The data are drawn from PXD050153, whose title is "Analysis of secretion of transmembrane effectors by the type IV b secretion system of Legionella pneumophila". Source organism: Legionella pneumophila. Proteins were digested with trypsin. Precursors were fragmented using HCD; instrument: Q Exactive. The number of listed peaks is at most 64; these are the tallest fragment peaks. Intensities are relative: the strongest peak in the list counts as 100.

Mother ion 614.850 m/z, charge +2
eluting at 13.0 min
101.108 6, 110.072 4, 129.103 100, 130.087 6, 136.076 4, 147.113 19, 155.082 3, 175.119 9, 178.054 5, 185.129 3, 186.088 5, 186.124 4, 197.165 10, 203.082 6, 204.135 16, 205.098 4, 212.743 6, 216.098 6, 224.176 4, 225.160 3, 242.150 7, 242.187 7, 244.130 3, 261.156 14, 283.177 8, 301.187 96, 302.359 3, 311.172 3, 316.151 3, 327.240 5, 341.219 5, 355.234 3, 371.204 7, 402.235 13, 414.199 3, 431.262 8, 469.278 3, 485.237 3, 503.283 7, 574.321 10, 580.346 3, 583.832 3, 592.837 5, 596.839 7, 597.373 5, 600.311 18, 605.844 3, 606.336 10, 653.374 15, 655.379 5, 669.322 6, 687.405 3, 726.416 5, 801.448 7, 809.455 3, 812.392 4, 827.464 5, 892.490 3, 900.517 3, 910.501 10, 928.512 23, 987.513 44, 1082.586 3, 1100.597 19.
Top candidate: KIGENLATTPGK [firm]
Molecular formula: C53H93N15O18
Bond coverage: 10 of 11
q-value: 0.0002
Stretches of unproven order: G3-E4
Fragment annotation: {"147.113": "y1+", "204.135": "y2+", "301.187": "y3+", "402.235": "y4+", "503.283": "y5+", "574.321": "y6+", "687.405": "y7+", "801.448": "y8+", "987.513": "y10+", "1100.597": "y11+", "242.187": "b2+", "655.379": "b6+", "726.416": "b7+", "827.464": "b8+", "928.512": "b9+", "1082.586": "b11+", "129.103": "y1-H2O+", "130.087": "y1-NH3+", "186.124": "y2-H2O+", "283.177": "y3-H2O+", "224.176": "b2-H2O+", "225.160": "b2-NH3+", "809.455": "b8-H2O+", "910.501": "b9-H2O+", "101.108": "a1+", "900.517": "a9+", "605.844": "parent-H2O++", "606.336": "parent-NH3++", "155.082": "internal PG", "185.129": "internal LA", "414.199": "internal IGEN"}